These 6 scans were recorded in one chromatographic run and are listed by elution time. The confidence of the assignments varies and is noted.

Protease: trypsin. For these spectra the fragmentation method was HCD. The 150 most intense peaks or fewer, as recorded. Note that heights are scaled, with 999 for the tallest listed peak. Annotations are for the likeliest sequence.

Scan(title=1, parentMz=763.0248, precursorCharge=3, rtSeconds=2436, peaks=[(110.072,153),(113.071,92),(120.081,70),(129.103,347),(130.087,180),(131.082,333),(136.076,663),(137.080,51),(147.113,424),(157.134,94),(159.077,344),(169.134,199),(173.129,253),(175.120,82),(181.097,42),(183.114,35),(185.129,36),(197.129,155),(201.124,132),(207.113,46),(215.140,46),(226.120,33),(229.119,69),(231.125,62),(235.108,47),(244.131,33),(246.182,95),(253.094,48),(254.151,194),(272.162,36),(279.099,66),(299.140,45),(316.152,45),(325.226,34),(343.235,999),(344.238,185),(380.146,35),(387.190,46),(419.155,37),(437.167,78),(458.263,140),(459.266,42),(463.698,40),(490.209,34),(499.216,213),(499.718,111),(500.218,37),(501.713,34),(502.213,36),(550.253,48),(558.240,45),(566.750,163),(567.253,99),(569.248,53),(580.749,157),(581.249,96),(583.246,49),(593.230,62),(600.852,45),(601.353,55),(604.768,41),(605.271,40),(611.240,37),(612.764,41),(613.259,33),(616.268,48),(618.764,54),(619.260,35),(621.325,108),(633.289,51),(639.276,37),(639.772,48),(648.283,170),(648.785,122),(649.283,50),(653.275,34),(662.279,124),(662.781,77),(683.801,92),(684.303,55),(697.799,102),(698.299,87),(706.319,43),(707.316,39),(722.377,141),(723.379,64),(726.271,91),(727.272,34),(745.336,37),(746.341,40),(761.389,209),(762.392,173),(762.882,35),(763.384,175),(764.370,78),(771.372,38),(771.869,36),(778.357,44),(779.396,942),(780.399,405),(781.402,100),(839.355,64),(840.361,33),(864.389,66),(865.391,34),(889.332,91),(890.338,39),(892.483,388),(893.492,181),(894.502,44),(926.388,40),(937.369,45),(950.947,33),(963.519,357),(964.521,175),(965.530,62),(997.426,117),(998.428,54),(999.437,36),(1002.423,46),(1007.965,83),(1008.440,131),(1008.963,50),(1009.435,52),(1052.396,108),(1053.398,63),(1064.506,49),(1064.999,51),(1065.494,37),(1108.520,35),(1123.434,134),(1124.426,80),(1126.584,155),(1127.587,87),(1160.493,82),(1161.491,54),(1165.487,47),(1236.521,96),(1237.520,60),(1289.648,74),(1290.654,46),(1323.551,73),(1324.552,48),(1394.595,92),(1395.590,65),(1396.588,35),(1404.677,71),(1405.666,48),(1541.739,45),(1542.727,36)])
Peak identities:
110.07	imm. H
129.10	y1-H2O
130.09	y1-NH3
131.08	a2
136.08	imm. Y
137.08	imm. Y iso1
147.11	y1
157.13	internal AI-CO
159.08	b2
169.13	internal PV-CO
173.13	internal SL-CO
183.11	internal SL-H2O
185.13	internal AI
197.13	internal PV
201.12	internal SL
207.11	internal YA-CO
229.12	internal LD
235.11	internal YA
244.13	internal DK
246.18	y2
253.09	internal HD
254.15	b3-H2O
272.16	b3
279.10	internal DY
316.15	internal SLD
325.23	y3-H2O
343.24	y3
344.24	y3 iso1
380.15	internal TYD
387.19	b4
437.17	internal GTYD
458.26	y4
459.27	y4 iso1
490.21	b9-H2O^2+
499.22	b9^2+
499.72	b9^2+ iso1
500.22	b9^2+ iso2
502.21	b5
580.75	b10^2+
581.25	b10^2+ iso1
621.33	y5
653.28	b11-H2O^2+
662.28	b11^2+
662.78	b11^2+ iso1
697.80	b12^2+
698.30	b12^2+ iso1
722.38	y6
723.38	y6 iso1
745.34	b7
746.34	b7 iso1
761.39	y7-H2O
762.39	y7-H2O iso1
771.37	y13^2+
771.87	y13^2+ iso1
779.40	y7
780.40	y7 iso1
781.40	y7 iso2
864.39	b8-H2O
865.39	b8-H2O iso1
892.48	y8
893.49	y8 iso1
894.50	y8 iso2
963.52	y9
964.52	y9 iso1
965.53	y9 iso2
997.43	b9
998.43	b9 iso1
999.44	b9 iso2
1007.97	y17^2+
1064.51	y18^2+
1065.00	y18^2+ iso1
1065.49	y18^2+ iso2
1126.58	y10
1127.59	y10 iso1
1160.49	b10
1161.49	b10 iso1
1289.65	y11
1290.65	y11 iso1
1323.55	b11
1324.55	b11 iso1
1394.60	b12
1395.59	b12 iso1
1396.59	b12 iso2
1404.68	y12
1541.74	y13
Top hit: ASLDDDKHDYYAIGTYDPVK at M+1 (99%)
Modifications: none; Elemental formula: C102H148N24O36; Calculated mass: 2285.0488 Da; Intensity explained: 74%

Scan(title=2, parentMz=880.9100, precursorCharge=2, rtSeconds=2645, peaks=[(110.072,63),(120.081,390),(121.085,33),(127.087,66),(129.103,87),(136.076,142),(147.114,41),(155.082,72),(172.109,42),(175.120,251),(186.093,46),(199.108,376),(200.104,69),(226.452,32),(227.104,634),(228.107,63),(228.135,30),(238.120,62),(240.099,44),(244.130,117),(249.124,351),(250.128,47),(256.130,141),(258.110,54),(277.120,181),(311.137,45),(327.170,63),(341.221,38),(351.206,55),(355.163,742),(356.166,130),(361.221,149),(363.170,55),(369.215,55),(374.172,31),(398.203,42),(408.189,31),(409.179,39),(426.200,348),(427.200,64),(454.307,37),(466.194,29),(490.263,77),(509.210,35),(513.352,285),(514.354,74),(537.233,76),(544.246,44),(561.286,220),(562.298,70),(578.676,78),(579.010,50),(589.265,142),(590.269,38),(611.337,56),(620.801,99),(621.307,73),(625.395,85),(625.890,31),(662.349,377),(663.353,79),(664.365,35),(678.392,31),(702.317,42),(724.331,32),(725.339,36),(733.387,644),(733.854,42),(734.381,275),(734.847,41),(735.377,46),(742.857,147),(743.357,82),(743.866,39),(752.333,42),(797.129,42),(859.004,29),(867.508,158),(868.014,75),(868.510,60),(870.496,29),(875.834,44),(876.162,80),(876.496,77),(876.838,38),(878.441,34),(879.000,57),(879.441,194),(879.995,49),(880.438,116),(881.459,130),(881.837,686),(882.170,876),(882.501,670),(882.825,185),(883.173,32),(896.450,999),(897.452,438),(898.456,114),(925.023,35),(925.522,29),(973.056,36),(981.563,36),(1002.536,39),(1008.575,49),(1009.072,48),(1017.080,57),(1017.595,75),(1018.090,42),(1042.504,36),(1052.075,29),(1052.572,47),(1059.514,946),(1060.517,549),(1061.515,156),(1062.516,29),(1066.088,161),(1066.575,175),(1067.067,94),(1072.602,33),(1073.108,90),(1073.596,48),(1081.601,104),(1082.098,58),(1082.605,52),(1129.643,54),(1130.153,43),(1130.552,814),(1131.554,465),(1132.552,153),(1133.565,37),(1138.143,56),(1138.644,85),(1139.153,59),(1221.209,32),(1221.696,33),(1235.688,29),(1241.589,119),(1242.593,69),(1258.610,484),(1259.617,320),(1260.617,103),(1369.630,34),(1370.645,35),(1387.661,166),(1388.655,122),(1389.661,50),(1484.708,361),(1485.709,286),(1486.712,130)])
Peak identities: nothing assigned
Top hit: no confident match

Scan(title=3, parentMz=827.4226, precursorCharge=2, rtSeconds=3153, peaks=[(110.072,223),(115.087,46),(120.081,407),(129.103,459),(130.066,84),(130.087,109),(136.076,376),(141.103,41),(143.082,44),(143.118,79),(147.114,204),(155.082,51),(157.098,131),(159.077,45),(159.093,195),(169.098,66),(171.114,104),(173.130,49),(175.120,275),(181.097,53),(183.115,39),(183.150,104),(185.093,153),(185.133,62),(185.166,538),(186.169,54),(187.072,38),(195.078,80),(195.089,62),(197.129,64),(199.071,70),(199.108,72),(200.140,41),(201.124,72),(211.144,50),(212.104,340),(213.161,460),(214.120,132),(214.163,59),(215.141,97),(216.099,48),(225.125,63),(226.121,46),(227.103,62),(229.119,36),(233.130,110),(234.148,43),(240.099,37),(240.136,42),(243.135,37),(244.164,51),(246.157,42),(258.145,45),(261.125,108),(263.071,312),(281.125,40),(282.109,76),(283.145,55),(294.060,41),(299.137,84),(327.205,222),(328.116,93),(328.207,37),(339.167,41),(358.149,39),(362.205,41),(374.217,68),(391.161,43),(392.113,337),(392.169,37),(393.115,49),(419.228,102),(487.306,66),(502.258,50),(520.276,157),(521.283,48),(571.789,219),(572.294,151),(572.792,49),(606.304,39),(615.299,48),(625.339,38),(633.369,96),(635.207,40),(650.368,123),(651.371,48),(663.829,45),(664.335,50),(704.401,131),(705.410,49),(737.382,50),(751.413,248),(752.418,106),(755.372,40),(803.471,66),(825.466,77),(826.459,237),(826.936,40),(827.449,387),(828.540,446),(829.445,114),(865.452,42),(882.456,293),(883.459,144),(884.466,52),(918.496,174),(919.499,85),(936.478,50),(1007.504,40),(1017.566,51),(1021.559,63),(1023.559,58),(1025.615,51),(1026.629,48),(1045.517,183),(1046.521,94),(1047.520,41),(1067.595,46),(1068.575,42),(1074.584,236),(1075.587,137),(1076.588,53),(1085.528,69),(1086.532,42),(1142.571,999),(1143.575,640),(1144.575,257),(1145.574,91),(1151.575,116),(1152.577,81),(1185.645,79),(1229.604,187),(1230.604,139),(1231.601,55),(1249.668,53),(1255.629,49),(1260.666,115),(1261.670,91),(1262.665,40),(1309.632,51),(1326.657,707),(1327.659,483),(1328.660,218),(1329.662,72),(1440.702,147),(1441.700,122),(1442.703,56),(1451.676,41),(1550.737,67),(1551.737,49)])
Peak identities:
136.08	imm. Y
157.10	internal PS-CO
175.12	y1
185.09	internal PS
185.17	a2
186.17	a2 iso1
212.10	internal NP
213.16	b2
214.12	internal VN
214.16	b2 iso1
233.13	internal PY-CO
246.16	y2
261.13	internal PY
281.13	internal NPS-H2O
299.14	internal NPS
327.21	b3
328.21	b3 iso1
374.22	y3
392.17	internal PYM
487.31	y4
571.79	y9^2+
572.29	y9^2+ iso1
572.79	y9^2+ iso2
606.30	y10-H2O^2+
650.37	y5
651.37	y5 iso1
663.83	y11^2+
664.34	y11^2+ iso1
751.41	y6
752.42	y6 iso1
826.94	precursor^2+
882.46	y7
883.46	y7 iso1
884.47	y7 iso2
1045.52	y8
1046.52	y8 iso1
1047.52	y8 iso2
1142.57	y9
1143.58	y9 iso1
1144.58	y9 iso2
1145.57	y9 iso3
1229.60	y10
1230.60	y10 iso1
1231.60	y10 iso2
1309.63	y11-NH3
1326.66	y11
1327.66	y11 iso1
1328.66	y11 iso2
1329.66	y11 iso3
1440.70	y12
1441.70	y12 iso1
1442.70	y12 iso2
Top hit: IVNPSPYMTYLQAR at M+1 (45%) / IVNPSPYMTYIQAR at M+1 (45%)

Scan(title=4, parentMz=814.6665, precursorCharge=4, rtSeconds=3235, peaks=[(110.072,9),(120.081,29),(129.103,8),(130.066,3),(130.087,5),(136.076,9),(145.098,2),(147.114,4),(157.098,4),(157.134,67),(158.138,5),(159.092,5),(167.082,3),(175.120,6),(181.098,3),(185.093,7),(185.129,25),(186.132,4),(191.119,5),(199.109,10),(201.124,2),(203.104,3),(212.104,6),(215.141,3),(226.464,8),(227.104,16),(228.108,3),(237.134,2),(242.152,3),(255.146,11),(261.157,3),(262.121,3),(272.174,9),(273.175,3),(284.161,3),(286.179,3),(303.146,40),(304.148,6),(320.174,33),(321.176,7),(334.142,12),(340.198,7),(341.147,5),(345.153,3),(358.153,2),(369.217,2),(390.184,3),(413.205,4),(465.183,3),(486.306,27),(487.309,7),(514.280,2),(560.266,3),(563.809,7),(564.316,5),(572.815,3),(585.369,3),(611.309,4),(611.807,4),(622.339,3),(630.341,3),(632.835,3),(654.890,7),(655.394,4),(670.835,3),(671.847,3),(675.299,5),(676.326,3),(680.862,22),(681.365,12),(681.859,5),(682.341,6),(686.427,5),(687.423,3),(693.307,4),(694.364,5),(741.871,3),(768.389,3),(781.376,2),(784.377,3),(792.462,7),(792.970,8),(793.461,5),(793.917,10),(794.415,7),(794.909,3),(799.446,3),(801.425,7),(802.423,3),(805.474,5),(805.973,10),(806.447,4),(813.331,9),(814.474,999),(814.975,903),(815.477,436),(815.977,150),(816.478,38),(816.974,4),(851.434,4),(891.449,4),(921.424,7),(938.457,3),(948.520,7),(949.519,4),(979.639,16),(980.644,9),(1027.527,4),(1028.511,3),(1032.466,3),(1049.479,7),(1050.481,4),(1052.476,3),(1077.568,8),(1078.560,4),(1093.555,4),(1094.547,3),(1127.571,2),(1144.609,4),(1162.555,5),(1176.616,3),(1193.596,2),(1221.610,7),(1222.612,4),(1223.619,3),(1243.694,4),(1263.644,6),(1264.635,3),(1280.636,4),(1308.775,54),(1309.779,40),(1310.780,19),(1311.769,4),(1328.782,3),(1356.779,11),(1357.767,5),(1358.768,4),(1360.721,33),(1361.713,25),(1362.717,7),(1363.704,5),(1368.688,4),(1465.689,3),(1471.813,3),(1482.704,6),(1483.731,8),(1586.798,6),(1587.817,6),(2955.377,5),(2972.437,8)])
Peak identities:
110.07	imm. H
120.08	imm. F
129.10	y1-H2O
130.09	y1-NH3
147.11	y1
157.13	a2
158.14	a2 iso1
159.09	imm. W
185.13	b2
186.13	b2 iso1
284.16	internal PSV
286.18	b3
340.20	internal PNK
341.15	internal NPE
369.22	b4-H2O
413.21	internal EPSV
486.31	y4
487.31	y4 iso1
585.37	y5
630.34	b12-H2O^2+
675.30	internal PSVEFD
680.86	y12^2+
681.37	y12^2+ iso1
686.43	y6
694.36	b13-H2O^2+
768.39	b14-NH3^2+
793.92	y14^2+
794.42	y14^2+ iso1
938.46	b17-NH3^2+
948.52	y8
949.52	y8 iso1
1077.57	y9
1093.56	y19-NH3^2+
1176.62	y10
1263.64	y11
1360.72	y12
1586.80	y14
Top hit: AITTGWVHPSINQFNPEPSVEFDTVPNKK at M+3 (80%) / AITTGWVHPSINQFN[Deamidated]PEPSVEFDTVPNKK at M+2 (5%)

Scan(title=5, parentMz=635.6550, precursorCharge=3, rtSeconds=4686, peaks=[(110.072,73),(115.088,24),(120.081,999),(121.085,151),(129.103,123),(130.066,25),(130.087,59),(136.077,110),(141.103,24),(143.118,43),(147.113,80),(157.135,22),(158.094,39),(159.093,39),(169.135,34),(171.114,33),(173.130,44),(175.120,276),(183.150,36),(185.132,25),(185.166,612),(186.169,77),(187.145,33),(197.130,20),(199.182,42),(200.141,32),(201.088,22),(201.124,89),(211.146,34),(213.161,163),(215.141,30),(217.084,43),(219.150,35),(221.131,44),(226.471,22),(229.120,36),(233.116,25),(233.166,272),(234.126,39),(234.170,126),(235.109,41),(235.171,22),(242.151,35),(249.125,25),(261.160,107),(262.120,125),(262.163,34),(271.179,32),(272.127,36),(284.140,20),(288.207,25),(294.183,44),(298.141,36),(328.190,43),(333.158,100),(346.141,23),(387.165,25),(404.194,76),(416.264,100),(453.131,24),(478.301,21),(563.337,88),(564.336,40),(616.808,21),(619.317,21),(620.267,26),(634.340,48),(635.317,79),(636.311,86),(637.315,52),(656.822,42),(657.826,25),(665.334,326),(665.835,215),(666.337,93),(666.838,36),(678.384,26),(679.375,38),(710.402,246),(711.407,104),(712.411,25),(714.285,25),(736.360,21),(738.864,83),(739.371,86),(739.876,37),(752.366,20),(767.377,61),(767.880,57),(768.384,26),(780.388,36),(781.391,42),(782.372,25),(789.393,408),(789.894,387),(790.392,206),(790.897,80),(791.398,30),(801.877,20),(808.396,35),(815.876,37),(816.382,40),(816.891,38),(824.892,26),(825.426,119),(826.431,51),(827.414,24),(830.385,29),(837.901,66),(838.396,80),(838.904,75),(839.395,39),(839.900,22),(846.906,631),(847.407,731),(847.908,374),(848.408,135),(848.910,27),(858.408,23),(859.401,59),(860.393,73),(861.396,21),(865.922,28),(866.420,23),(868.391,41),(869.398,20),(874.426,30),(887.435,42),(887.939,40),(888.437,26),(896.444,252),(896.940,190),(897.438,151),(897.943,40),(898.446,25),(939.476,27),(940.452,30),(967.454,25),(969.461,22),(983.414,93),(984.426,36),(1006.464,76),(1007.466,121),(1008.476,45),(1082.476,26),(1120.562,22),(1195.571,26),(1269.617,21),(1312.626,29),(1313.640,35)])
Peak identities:
120.08	imm. F
121.09	imm. F iso1
158.09	y1-NH3
173.13	internal SI-CO
175.12	y1
185.17	a2
186.17	a2 iso1
201.12	internal SI
213.16	b2
217.08	internal DT
221.13	internal TF-CO
242.15	internal GAL
249.13	internal TF
271.18	y2-NH3
288.21	y2
328.19	b3
416.26	y4
563.34	y5
564.34	y5 iso1
616.81	y11^2+
620.27	internal PGQSID[Cation:Na]
656.82	y12-NH3^2+
665.33	y12^2+
665.84	y12^2+ iso1
666.34	y12^2+ iso2
666.84	y12^2+ iso3
710.40	y6
711.41	y6 iso1
712.41	y6 iso2
738.86	y13^2+
739.37	y13^2+ iso1
739.88	y13^2+ iso2
780.39	y14-H2O^2+
789.39	y14^2+
789.89	y14^2+ iso1
790.39	y14^2+ iso2
790.90	y14^2+ iso3
830.39	y7-NH3
837.90	y15-H2O^2+
838.40	y15-NH3^2+
838.90	y15-NH3^2+ iso1
846.91	y15^2+
847.41	y7
848.41	y7 iso1
887.44	y16-H2O^2+
887.94	y16-H2O^2+ iso1
888.44	y16-H2O^2+ iso2
896.44	y16^2+
896.94	y16^2+ iso1
897.44	y16^2+ iso2
897.94	y16^2+ iso3
1195.57	b11
1312.63	y12-NH3
1313.64	y12-NH3 iso1
Top hit: IVDTFPGQSIDFFGALR and a sodium ion in place of a proton (+21.982 Da), position not fixed by the fragments (45%) / LVDTFPGQSIDFFGALR with a sodium ion in place of a proton (+21.982 Da) (unlocalised) (45%)

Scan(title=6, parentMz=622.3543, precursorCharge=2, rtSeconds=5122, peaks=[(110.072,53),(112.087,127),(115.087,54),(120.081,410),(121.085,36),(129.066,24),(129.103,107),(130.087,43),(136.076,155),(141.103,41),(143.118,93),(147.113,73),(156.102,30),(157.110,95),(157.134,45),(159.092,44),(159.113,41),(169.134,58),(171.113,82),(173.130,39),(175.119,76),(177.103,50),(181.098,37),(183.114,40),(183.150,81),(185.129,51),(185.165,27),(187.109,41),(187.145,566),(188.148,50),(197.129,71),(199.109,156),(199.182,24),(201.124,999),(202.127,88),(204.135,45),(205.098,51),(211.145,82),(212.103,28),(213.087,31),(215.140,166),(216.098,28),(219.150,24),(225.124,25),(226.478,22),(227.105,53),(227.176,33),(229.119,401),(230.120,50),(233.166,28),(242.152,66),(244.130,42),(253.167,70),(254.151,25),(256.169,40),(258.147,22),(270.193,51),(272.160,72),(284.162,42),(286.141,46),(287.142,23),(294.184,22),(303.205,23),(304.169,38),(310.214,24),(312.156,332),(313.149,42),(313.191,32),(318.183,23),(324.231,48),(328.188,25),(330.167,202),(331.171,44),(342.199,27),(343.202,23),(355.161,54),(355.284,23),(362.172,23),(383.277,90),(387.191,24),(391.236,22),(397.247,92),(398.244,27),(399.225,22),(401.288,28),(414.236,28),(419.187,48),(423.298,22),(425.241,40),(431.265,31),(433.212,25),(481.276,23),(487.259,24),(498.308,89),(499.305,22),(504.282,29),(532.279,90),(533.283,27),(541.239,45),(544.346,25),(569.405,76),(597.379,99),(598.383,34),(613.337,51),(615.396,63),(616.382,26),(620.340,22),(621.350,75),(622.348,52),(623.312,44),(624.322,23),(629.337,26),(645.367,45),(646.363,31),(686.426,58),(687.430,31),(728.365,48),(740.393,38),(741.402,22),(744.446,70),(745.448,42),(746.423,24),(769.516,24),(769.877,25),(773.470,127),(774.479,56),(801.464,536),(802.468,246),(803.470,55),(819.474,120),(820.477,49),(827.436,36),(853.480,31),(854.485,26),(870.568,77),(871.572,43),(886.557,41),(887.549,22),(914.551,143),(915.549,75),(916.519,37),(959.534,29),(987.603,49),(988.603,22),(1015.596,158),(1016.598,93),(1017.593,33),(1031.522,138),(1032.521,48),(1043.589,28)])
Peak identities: nothing assigned
Top hit: no reliable match